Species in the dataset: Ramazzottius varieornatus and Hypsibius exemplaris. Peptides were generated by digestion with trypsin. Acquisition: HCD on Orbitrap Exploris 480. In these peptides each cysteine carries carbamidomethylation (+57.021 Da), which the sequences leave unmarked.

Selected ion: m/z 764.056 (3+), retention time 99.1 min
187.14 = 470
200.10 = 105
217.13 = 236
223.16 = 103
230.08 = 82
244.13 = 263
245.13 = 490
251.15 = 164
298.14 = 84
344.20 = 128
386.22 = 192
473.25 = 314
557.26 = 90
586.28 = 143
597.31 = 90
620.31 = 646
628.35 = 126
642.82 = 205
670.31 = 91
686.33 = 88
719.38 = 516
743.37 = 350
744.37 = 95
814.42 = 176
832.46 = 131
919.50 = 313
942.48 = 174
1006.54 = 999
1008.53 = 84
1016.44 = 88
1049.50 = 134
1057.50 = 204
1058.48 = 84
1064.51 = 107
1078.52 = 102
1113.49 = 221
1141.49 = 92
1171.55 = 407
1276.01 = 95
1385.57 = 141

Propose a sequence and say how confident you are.
HLYTLDAQDNISSLVFSPNR
Estimated confidence: 0.99

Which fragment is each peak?
200.10 [int. AQ], 223.16 [a2], 230.08 [int. DN], 251.15 [b2], 386.22 [y3], 473.25 [y4], 586.28 [b10^2], 620.31 [y5], 628.35 [b5], 642.82 [b11^2], 686.33 [b12^2], 719.38 [y6], 743.37 [b6], 814.42 [b7], 832.46 [y7], 919.50 [y8], 942.48 [b8], 1006.54 [y9], 1057.50 [b9], 1171.55 [b10]

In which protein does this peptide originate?
Small ribosomal subunit protein RACK1 (RvY_08518-1, A0A1D1VAQ7, Ramazzottius varieornatus), residues 234 to 253.

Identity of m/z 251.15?
At m/z 251.15 the ion is b2, which denotes the first 2 residues (HL), charge 1+.

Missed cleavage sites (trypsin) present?
No.